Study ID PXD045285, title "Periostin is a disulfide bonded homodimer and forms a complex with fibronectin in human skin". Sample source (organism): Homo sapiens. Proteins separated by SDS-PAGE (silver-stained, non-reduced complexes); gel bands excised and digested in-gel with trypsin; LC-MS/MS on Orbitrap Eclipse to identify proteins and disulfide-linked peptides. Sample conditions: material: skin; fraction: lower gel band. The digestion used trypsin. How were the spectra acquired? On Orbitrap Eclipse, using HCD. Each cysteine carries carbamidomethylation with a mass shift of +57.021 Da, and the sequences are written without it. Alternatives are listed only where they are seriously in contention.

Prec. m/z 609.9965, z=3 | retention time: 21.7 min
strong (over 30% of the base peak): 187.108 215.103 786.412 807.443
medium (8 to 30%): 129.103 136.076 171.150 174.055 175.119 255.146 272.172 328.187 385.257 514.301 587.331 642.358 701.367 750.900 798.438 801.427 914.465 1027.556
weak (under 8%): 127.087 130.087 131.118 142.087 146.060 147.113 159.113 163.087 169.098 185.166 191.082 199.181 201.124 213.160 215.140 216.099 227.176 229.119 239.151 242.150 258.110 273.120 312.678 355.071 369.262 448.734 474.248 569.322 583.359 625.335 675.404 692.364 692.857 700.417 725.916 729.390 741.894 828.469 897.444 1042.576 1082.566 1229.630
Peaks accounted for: 175.119 = y(1) +R, 272.172 = y(2) +P, 385.257 = y(3) +L, 514.301 = y(4) +E, 642.358 = y(5) +Q, 729.390 = y(6) +S, 786.412 = y(7) +G, 914.465 = y(8) +Q, 1027.556 = y(9) +L, 701.367 = y(11)²⁺ +RW(diox), 750.900 = y(12)²⁺ +V, 807.443 = y(13)²⁺ +L, 215.103 = b(2) +DV, 328.187 = b(3) +L, 583.359 = b(5) +VR, 801.427 = b(6) +W(diox), 1042.576 = b(8) +LQ, 255.146 = y(2)-NH3, 625.335 = y(5)-NH3, 312.678 = y(5)-H2O²⁺, 897.444 = y(8)-NH3, 448.734 = y(8)-H2O²⁺, 692.364 = y(11)-H2O²⁺, 692.857 = y(11)-NH3²⁺, 741.894 = y(12)-H2O²⁺, 798.438 = y(13)-H2O²⁺, 1082.566 = b(9)-NH3, 187.108 = a(2), 185.166 = internal VL-CO, 213.160 = internal VL, 216.099 = internal SQ, 242.150 = internal LQ, 258.110 = internal QE, 273.120 = internal QGS, 369.262 = internal LVR, 474.248 = internal VRW(diox), 587.331 = internal LVRW(diox)
Peptide call: DVLVRW(diox)LQGSQELPR (0.90)
Modifications: dioxidation on W6; Monoisotopic mass: 1826.9639 Da; Observed mass: 1826.968 Da; Residues whose order the peaks leave open: D1-V2